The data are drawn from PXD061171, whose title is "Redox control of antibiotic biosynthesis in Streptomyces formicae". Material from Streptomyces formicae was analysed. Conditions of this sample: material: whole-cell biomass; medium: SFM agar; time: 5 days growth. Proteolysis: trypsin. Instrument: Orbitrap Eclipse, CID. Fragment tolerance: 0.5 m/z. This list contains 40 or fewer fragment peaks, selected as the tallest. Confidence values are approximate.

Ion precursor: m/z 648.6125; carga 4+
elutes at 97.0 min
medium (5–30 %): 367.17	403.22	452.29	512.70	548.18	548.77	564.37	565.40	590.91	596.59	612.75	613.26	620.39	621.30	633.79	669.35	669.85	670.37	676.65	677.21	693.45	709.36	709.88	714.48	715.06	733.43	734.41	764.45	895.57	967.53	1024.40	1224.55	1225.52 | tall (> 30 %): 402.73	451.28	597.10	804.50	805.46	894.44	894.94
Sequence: [+304.2071]-VSELAPGSEPWEAAVAELK[+304.2071]
How sure: fairly high
Modifications: a TMTpro tag on the N-terminus and a TMTpro tag on K19; Chemical formula: C105[13C]14H189N23[15N]4O36; Theoretical neutral mass: 2590.4140 Da; Mass error: +2.7 ppm; Intensity explained: 54%; Backbone bonds with an ion: 8 of 18; From protein: Uncharacterized protein (KY5_5263c, A0A291QEZ6); Protein's organism: Streptomyces formicae
Fragment annotation: {"y1": 451.28, "b5": 804.50, "y14 2+": 894.94, "b5 2+": 402.73, "b5 isotope": 805.46, "y2": 564.37, "y1 isotope": 452.29, "b3": 620.39, "b4": 733.43, "y3": 693.45, "y10 2+": 709.36, "y2 isotope": 565.40, "y4": 764.45, "b4 isotope": 734.41, "b3 isotope": 621.30}